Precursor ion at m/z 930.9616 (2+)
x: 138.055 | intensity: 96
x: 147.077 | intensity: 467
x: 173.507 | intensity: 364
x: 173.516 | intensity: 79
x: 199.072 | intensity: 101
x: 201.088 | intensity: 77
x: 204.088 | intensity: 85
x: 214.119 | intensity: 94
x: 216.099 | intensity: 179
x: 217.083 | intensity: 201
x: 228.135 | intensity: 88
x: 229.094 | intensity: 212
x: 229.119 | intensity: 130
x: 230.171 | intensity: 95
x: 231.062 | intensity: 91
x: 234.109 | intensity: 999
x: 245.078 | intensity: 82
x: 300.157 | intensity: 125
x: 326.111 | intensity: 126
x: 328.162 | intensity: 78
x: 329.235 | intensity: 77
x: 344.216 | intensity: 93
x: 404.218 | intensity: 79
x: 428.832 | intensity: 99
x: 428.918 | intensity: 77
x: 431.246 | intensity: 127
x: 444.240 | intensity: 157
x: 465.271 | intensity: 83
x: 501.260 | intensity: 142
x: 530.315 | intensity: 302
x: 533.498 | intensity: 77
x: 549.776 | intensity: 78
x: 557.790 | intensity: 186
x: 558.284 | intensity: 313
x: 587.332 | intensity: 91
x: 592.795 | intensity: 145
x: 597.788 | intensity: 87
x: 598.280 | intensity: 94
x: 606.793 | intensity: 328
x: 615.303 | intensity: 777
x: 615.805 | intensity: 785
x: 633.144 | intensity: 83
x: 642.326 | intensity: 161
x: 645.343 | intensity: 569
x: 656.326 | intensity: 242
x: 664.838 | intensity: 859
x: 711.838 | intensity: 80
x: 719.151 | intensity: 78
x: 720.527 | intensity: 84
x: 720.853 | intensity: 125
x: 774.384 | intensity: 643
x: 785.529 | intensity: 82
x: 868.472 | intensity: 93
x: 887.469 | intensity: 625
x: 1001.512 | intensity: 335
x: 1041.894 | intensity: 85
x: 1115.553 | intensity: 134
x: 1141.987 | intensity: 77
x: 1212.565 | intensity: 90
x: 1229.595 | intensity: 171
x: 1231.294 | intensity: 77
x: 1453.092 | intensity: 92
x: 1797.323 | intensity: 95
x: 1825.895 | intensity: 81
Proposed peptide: (tmt)-NSVDELNNNVEAVSQ
Confidence: confident
Modified residues: a TMT 6/10/11-plex tag on the N-terminus | Theoretical neutral mass: 1859.9064 Da | Precursor error: +1.2 ppm | Matched intensity: 52% | Bonds covered: 12 of 14 | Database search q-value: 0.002 | Taxon: Homo sapiens
Marked peaks:
| m/z | ion |
|---|---|
| 147.077 | y1 |
| 201.088 | int. EA |
| 214.119 | int. NV |
| 216.099 | y2-H2O |
| 217.083 | y2-NH3 |
| 228.135 | int. LN |
| 229.094 | int. NN |
| 229.119 | int. VE |
| 230.171 | tag ion |
| 234.109 | y2 |
| 245.078 | int. DE |
| 300.157 | int. VEA |
| 328.162 | int. NNV |
| 344.216 | b1 |
| 404.218 | y4 |
| 431.246 | b2 |
| 530.315 | b3 |
| 615.303 | y6-NH3 |
| 645.343 | b4 |
| 774.384 | b5 |
| 887.469 | b6 |
| 1001.512 | b7 |
| 1115.553 | b8 |
| 1212.565 | b9-NH3 |
| 1229.595 | b9 |

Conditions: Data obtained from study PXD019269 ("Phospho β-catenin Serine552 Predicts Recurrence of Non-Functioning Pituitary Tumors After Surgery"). The sample was sourced from Homo sapiens. Proteins were digested with trypsin. How were the spectra acquired? On LTQ Orbitrap, using HCD.